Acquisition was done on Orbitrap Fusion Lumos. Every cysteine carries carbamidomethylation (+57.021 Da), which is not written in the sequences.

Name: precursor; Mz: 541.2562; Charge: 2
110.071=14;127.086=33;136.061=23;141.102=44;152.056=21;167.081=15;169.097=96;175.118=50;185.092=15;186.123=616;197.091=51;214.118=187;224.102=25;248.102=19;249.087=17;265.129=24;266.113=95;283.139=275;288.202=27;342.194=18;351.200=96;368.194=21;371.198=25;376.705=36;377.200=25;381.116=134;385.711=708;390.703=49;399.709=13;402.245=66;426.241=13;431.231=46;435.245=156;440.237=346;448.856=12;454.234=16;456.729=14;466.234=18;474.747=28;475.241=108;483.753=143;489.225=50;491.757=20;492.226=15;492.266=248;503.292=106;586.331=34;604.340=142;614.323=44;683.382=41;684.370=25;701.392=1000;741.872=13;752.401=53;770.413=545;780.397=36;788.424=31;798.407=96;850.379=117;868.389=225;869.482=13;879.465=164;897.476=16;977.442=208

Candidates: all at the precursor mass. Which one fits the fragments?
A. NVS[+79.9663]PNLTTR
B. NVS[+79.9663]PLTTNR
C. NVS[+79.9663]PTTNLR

Answer: C (NVS[+79.9663]PTTNLR).

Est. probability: 0.99
Annotated peaks:
mz,ion
175.12,y1
186.12,a2
197.09,b2-17
214.12,b2
283.14,b3-98
288.20,y2
342.19,y6-18^2
351.20,y6^2
381.12,b3
385.71,y7-98^2
402.25,y3
435.25,y8-98^2
492.27,precursor-98^2
503.29,y4
586.33,y5-18
604.34,y5
683.38,y6-18
684.37,y6-17
701.39,y6
770.41,y7-98
850.38,y7-18
868.39,y7
869.48,y8-98